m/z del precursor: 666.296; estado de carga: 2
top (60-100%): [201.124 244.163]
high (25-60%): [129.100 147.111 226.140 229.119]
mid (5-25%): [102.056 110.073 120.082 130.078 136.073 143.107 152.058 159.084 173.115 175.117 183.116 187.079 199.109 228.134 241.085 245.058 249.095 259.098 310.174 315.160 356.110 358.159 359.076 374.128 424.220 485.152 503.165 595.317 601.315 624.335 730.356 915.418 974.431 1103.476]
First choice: VEEDEEELDPK, secure, 99%
PTMs: none; Formula: C55H86N12O26; Share of listed intensity explained: 46%; Cleavages seen: 6 of 10; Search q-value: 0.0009; Source protein: CYTH domain-containing protein (KY290_030727, A0ABQ7U732)
Interpreted peaks: y1-H2O 129.100; y1 147.111; a2 201.124; b2 229.119; y2 244.163; b3 358.159; y5 601.315; y6 730.356; y8 974.431; y9 1103.476

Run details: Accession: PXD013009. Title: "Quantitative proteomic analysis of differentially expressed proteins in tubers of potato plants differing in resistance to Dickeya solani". This one is from Solanum tuberosum. The study compares tuber proteomes of potato cultivars and diploid Solanum hybrid clones that are highly resistant or susceptible to the soft-rot bacterium Dickeya solani. Tubers were wounded and inoculated with bacteria, mock-inoculated with water, or left intact, and sampled 8 hours later for label-free proteomics. Recorded for this sample: material: tuber tissue. Digestion: trypsin. What were the spectra measured on? Q Exactive.